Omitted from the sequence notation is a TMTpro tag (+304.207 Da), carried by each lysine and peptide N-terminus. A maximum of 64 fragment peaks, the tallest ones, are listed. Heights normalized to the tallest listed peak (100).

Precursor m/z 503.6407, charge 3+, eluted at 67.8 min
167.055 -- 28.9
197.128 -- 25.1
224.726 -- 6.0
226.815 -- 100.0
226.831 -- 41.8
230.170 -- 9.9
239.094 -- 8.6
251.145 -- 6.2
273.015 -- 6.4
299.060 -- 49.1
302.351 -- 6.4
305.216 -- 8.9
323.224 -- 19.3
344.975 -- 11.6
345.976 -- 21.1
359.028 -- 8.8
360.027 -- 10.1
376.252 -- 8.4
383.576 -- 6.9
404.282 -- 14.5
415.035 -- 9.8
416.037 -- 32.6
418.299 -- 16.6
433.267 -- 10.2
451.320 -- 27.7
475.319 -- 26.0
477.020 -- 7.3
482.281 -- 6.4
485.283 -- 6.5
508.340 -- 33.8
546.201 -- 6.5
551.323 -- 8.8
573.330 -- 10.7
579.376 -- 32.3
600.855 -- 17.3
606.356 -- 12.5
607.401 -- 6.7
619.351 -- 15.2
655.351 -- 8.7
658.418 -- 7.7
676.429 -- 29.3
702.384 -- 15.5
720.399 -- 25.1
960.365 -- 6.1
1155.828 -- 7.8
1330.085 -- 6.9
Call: AGWTLPAGK [near certain, 99%]
PTMs: only the fixed ones; Molecular formula: C58[13C]14H115N13[15N]4O17; Calculated monoisotopic mass: 1507.9008 Da; Share of listed intensity explained: 27%; Bonds covered: 8 of 8; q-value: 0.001; Neutral mass: 1507.900 Da
Annotated peaks: 305.216 cleaved tag, 376.252 b1, 433.267 b2, 451.320 y1, 508.340 y2, 579.376 y3, 619.351 b3, 658.418 y4-H2O, 676.429 y4, 702.384 b4-H2O, 720.399 b4

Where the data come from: The enzyme used for digestion was trypsin. Tandem mass spectra were obtained on Orbitrap Fusion Lumos.